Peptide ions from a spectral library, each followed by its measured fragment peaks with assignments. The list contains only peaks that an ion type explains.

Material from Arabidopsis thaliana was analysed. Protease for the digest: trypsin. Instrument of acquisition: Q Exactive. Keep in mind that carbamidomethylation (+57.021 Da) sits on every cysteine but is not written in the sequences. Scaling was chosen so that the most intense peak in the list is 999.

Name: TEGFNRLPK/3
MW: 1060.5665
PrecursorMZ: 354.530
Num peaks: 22
74.061 999 y1^2
84.045 497 Imm-E-18
84.081 582 Imm-K-17
86.097 341 Imm-L/I
101.107 62 Imm-K
102.055 258 Imm-E
120.081 440 Imm-F
129.102 384 y1-18
130.086 90 y1-17
147.113 231 y1
203.102 859 a2
226.154 212 y2-18
231.097 197 b2
244.165 635 y2
357.247 52 y3
387.736 104 y6^2
416.244 456 y7^2
471.760 149 y8-18^2
475.240 255 int GFNR
480.766 95 y8^2
610.367 61 y5-17
627.392 276 y5
How sure: 0.99

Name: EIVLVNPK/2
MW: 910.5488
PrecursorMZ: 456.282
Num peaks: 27
70.065 135 Imm-P
72.081 999 Imm-V
84.044 79 Imm-E-18
84.081 109 Imm-K-17
86.097 697 Imm-L/I
102.055 65 a1
129.102 140 y1-18
130.086 41 y1-17
147.112 71 y1
185.164 217 int IV-28
213.159 211 int IV
214.118 26 int VN
215.139 820 a2
225.123 107 b2-18
226.154 56 y2-18
243.133 177 b2
244.165 575 y2
285.681 23 y5^2
324.191 135 b3-18
327.200 52 int LVN
341.180 95 y3-17
358.207 386 y3
426.267 48 int VLVN
437.270 27 b4-18
447.770 43 precursor-17^2
570.359 592 y5
669.429 412 y6
How sure: 0.95

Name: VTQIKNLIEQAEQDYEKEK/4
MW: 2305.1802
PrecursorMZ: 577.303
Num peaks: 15
173.128 943 a2
201.122 741 b2
311.169 360 b3-18
461.710 391 y7-17^2
533.293 363 y4
570.263 399 y9^2
684.399 399 b6
689.805 363 y11-18^2
696.355 549 y5
797.481 765 b7
811.375 622 y6
922.408 390 y7-17
939.439 754 y7
1068.486 665 y8
1139.517 999 y9
How sure: 0.99

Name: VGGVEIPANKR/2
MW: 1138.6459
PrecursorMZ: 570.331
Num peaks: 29
86.096 28 Imm-L/I
112.087 46 Imm-R-17
129.102 171 a2
157.096 137 b2
157.108 71 y1-18
175.119 242 y1
186.123 58 a3
214.118 299 b3
229.117 32 int VE
243.134 32 int EI
285.191 293 a4
286.138 71 int GVE
293.175 38 y5^2
313.186 98 b4
343.160 190 int GGVE
396.222 30 int IPAN
414.234 82 y7^2
424.219 33 b5-18
442.227 121 b5
520.795 107 y10^2
555.310 35 b6
561.812 39 precursor-17^2
568.318 43 y5-17
585.345 999 y5
698.429 239 y6
809.454 36 y7-18
827.472 433 y7
983.552 60 y9
1040.583 96 y10
How sure: 0.99